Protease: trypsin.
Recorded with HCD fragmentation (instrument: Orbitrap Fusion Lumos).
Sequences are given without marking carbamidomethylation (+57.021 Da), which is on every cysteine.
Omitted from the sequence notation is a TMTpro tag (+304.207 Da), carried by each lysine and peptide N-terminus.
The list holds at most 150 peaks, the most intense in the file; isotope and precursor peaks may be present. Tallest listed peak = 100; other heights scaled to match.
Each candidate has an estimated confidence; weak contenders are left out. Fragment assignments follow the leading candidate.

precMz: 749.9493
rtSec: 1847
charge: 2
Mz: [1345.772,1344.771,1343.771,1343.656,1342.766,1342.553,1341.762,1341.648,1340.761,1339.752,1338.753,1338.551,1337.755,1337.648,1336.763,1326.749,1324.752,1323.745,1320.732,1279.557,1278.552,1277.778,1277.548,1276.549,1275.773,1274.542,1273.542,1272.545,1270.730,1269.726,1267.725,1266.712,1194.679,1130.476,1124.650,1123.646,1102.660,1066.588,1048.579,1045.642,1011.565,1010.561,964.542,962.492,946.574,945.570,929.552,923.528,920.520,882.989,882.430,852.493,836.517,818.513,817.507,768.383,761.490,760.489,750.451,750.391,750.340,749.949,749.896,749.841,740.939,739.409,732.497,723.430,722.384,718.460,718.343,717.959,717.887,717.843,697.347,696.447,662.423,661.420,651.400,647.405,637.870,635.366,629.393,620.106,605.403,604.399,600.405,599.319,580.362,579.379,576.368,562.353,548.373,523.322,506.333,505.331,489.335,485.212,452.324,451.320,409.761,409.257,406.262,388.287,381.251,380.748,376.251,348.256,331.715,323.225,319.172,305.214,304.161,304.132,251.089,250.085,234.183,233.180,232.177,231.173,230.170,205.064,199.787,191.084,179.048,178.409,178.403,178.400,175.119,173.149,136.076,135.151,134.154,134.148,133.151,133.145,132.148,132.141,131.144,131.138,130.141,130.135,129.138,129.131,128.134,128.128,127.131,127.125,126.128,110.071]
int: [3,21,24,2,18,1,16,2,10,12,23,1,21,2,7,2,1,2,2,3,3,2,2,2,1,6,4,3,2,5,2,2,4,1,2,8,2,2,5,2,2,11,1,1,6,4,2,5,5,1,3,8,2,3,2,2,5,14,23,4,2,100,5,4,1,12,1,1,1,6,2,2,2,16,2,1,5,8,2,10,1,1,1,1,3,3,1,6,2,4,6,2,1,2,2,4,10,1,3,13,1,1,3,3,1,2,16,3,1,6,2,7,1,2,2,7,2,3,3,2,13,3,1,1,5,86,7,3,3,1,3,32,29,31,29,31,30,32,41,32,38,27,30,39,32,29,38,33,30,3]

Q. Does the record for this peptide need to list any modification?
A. No.

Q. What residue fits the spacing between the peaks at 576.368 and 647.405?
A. A residue mass of 71.037, that of alanine (A), matches the observed gap of 71.037.

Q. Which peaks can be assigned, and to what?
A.
451.320: y1 +K
579.379: y2 +Q
739.409: y3 +C
852.493: y4 +L
923.528: y5 +A
1010.561: y6 +S
1123.646: y7 +I
376.251: b1 +A
489.335: b2 +I
576.368: b3 +S
647.405: b4 +A
760.489: b5 +L
920.520: b6 +C
1048.579: b7 +Q
562.353: y2-NH3
722.384: y3-NH3
629.393: b4-H2O
348.256: a1
548.373: a3
732.497: a5
740.939: parent-H2O++
749.949: parent++
305.214: cleaved tag
126.128: reporter ion
127.125: reporter ion
127.131: reporter ion
128.128: reporter ion
128.134: reporter ion
129.131: reporter ion
129.138: reporter ion
130.135: reporter ion
130.141: reporter ion
131.138: reporter ion
131.144: reporter ion
132.141: reporter ion
132.148: reporter ion
133.145: reporter ion
133.151: reporter ion
134.148: reporter ion
134.154: reporter ion
135.151: reporter ion
452.324: y1 isotope
750.451: parent++ isotope
761.490: b5 isotope
1011.565: y6 isotope
1124.650: y7 isotope

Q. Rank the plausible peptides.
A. AISALCQK
Conf.: very strong, 99%

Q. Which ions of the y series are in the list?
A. y1, y2, y3, y4, y5, y6 and y7.

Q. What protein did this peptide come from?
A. Coatomer subunit gamma-2 (COPG2, Q9UBF2), residues 382 to 389 (shared; other genes: 1).

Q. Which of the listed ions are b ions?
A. b1, b2, b3, b4, b5, b6 and b7.